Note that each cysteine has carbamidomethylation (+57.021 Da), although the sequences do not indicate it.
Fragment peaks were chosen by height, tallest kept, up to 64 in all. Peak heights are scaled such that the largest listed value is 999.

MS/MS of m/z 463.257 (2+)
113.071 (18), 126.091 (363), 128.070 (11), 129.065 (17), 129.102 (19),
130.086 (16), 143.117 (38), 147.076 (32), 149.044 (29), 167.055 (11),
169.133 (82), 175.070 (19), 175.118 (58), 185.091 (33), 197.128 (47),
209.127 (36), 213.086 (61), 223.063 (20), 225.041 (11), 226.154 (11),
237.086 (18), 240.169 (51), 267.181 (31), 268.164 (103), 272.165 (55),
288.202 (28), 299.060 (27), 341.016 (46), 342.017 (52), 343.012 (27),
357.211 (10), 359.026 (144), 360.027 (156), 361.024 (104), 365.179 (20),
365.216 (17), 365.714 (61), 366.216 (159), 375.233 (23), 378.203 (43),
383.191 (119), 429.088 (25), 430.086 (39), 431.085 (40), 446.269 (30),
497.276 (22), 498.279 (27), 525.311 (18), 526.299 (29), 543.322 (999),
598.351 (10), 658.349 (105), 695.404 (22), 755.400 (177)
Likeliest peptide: (ac)-KPDPASLR
Confidence: very strong, 98%
PTMs: acetylation on the N-terminus
Elemental formula: C40H68N12O13
Backbone bonds with an ion: 7 of 7
From protein: Anamorsin (CIAPIN1, Q6FI81)
Species: Homo sapiens
Observed mass: 924.499 Da
Peak identities:
113.071 (18) n/a, 126.091 (363) n/a, 128.070 (11) n/a, 129.065 (17) n/a, 129.102 (19) n/a,
130.086 (16) n/a, 143.117 (38) a1, 147.076 (32) n/a, 149.044 (29) n/a, 167.055 (11) n/a,
169.133 (82) n/a, 175.070 (19) n/a, 175.118 (58) y1, 185.091 (33) int PD-CO, 197.128 (47) n/a,
209.127 (36) n/a, 213.086 (61) int PD, 223.063 (20) n/a, 225.041 (11) n/a, 226.154 (11) n/a,
237.086 (18) n/a, 240.169 (51) a2, 267.181 (31) n/a, 268.164 (103) b2, 272.165 (55) y5(2+),
288.202 (28) y2, 299.060 (27) n/a, 341.016 (46) n/a, 342.017 (52) n/a, 343.012 (27) n/a,
357.211 (10) n/a, 359.026 (144) n/a, 360.027 (156) n/a, 361.024 (104) n/a, 365.179 (20) b3-H2O,
365.216 (17) n/a, 365.714 (61) n/a, 366.216 (159) n/a, 375.233 (23) y3, 378.203 (43) y7(2+),
383.191 (119) b3, 429.088 (25) n/a, 430.086 (39) n/a, 431.085 (40) n/a, 446.269 (30) y4,
497.276 (22) n/a, 498.279 (27) n/a, 525.311 (18) y5-H2O, 526.299 (29) y5-NH3, 543.322 (999) y5,
598.351 (10) n/a, 658.349 (105) y6, 695.404 (22) n/a, 755.400 (177) y7

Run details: In terms of species, the sample is from Homo sapiens. Proteins were proteolysed with trypsin. Spectra were acquired by HCD fragmentation.